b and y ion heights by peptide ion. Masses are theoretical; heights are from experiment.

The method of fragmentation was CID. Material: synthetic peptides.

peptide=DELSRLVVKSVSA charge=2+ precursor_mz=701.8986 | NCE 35
245.077 | 30 (b(2))
345.213 | 30 (y(7) 2+)
358.161 | 10 (b(3))
363.187 | 20 (y(4))
401.755 | 60 (y(8) 2+)
456.761 | 30 (b(8) 2+)
491.282 | 190 (y(5))
520.809 | 50 (b(9) 2+)
523.322 | 20 (y(10) 2+)
564.325 | 370 (b(10) 2+)
579.864 | 160 (y(11) 2+)
590.351 | 190 (y(6))
601.294 | 70 (b(5))
613.859 | 210 (b(11) 2+)
644.385 | 240 (y(12) 2+)
657.375 | 110 (b(12) 2+)
689.419 | 20 (y(7))
714.378 | 60 (b(6))
802.503 | 10 (y(8))
813.446 | 470 (b(7))
912.515 | 999 (b(8))
1040.610 | 420 (b(9))
1045.636 | 20 (y(10))
1127.642 | 30 (b(10))
1226.710 | 10 (b(11))

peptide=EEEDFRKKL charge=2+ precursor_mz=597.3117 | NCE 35
260.197 | 87 (y(2))
346.234 | 152 (y(5) 2+)
388.292 | 43 (y(3))
403.669 | 65 (b(6) 2+)
467.717 | 43 (b(7) 2+)
468.269 | 174 (y(7) 2+)
531.764 | 999 (b(8) 2+)
544.393 | 43 (y(4))
691.461 | 217 (y(5))
806.488 | 130 (y(6))
934.427 | 130 (b(7))
935.531 | 109 (y(7))

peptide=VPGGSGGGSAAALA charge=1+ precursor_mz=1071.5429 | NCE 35
512.246 | 10 (b(7))
569.268 | 20 (b(8))
656.300 | 30 (b(9))
674.347 | 20 (y(9))
727.337 | 80 (b(10))
798.374 | 230 (b(11))
818.400 | 20 (y(11))
869.411 | 440 (b(12))
875.422 | 100 (y(12))
972.474 | 180 (y(13))
982.495 | 999 (b(13))

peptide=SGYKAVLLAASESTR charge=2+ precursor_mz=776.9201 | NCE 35
276.167 | 10 (y(2))
308.124 | 30 (b(3))
363.199 | 80 (y(3))
436.219 | 80 (b(4))
492.241 | 90 (y(4))
507.256 | 220 (b(5))
579.273 | 310 (y(5))
606.325 | 380 (b(6))
623.362 | 210 (y(12) 2+)
650.310 | 579 (y(6))
704.893 | 50 (y(13) 2+)
719.409 | 380 (b(7))
721.348 | 909 (y(7))
733.404 | 30 (y(14) 2+)
832.493 | 440 (b(8))
834.432 | 849 (y(8))
903.530 | 360 (b(9))
947.516 | 999 (y(9))
974.567 | 210 (b(10))
1046.584 | 719 (y(10))
1061.599 | 70 (b(11))
1117.621 | 719 (y(11))
1190.642 | 40 (b(12))
1245.716 | 40 (y(12))
1277.674 | 20 (b(13))

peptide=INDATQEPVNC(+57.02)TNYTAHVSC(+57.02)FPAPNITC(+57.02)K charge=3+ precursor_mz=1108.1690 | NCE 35
643.305 | 20 (b(6))
732.371 | 60 (y(6))
765.863 | 30 (y(13) 2+)
772.347 | 70 (b(7))
801.382 | 10 (y(14) 2+)
851.906 | 40 (y(15) 2+)
900.461 | 80 (y(8))
933.437 | 30 (y(16) 2+)
965.423 | 10 (b(17) 2+)
968.468 | 20 (b(9))
990.459 | 30 (y(17) 2+)
1014.958 | 20 (b(18) 2+)
1040.983 | 40 (y(18) 2+)
1047.529 | 30 (y(9))
1082.511 | 20 (b(10))
1120.998 | 30 (y(19) 2+)
1178.019 | 120 (y(20) 2+)
1207.560 | 10 (y(10))
1212.023 | 30 (b(21) 2+)
1227.554 | 10 (y(21) 2+)
1276.080 | 999 (y(22) 2+)
1294.592 | 50 (y(11))
1296.068 | 40 (b(23) 2+)
1340.601 | 260 (y(23) 2+)
1393.660 | 10 (y(12))
1404.631 | 100 (y(24) 2+)
1455.154 | 150 (y(25) 2+)
1457.633 | 10 (b(13))
1490.673 | 30 (y(26) 2+)
1548.186 | 40 (y(27) 2+)

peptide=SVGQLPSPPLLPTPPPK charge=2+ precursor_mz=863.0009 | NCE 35
372.188 | 20 (b(4))
438.271 | 50 (y(4))
485.272 | 120 (b(5))
528.826 | 20 (y(10) 2+)
620.869 | 40 (y(12) 2+)
636.372 | 60 (y(6))
669.357 | 50 (b(7))
677.411 | 60 (y(13) 2+)
749.456 | 30 (y(7))
769.951 | 40 (y(15) 2+)
959.592 | 10 (y(9))
976.546 | 20 (b(10))
1056.645 | 160 (y(10))
1089.630 | 60 (b(11))
1143.677 | 30 (y(11))
1240.730 | 999 (y(12))
1287.731 | 80 (b(13))
1353.814 | 60 (y(13))

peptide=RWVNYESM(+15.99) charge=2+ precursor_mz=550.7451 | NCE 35
166.053 | 170 (y(1))
253.085 | 689 (y(2))
343.188 | 60 (b(2))
382.128 | 170 (y(3))
424.706 | 20 (b(6) 2+)
442.256 | 360 (b(3))
468.222 | 90 (b(7) 2+)
556.299 | 150 (b(4))
659.234 | 240 (y(5))
719.362 | 480 (b(5))
758.303 | 40 (y(6))
848.405 | 999 (b(6))
935.437 | 490 (b(7))